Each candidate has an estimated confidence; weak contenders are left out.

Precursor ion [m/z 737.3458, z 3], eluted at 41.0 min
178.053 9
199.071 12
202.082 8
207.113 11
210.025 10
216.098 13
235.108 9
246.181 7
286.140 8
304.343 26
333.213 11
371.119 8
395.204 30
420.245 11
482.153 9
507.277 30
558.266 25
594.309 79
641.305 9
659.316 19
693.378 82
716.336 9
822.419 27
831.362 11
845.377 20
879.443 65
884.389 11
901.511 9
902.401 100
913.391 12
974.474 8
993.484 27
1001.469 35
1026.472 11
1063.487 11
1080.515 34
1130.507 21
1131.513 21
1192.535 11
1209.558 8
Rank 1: ASVHYTGEGVESNGEVSSSSVK
Estimated probability: 99%
Competing matches: nothing close
PTMs: none | Chemical formula: C91H144N26O38 | Calculated mass: 2209.0135 Da | Precursor error: +0.9 ppm | Share of listed intensity explained: 83% | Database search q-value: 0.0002 | Observed mass: 2209.016 Da | Order taken from the database: A1-S2, V3-H4, V21-K22
Marked peaks:
178.053 9 ?
199.071 12 ?
202.082 8 int. SN
207.113 11 ?
210.025 10 ?
216.098 13 ?
235.108 9 ?
246.181 7 y2
286.140 8 int. EGV
304.343 26 ?
333.213 11 y3
371.119 8 ?
395.204 30 b4
420.245 11 y4
482.153 9 ?
507.277 30 y5
558.266 25 b5
594.309 79 y6
641.305 9 b6-H2O
659.316 19 b6
693.378 82 y7
716.336 9 b7
822.419 27 y8
831.362 11 ?
845.377 20 b8
879.443 65 y9
884.389 11 b9-H2O
901.511 9 ?
902.401 100 b9
913.391 12 ?
974.474 8 ?
993.484 27 y10
1001.469 35 b10
1026.472 11 y20^2
1063.487 11 y11-NH3
1080.515 34 y11
1130.507 21 b11
1131.513 21 b11 isotope
1192.535 11 y12-NH3
1209.558 8 y12

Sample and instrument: Enzymatic digestion was performed using trypsin. The measurements were made on Q Exactive.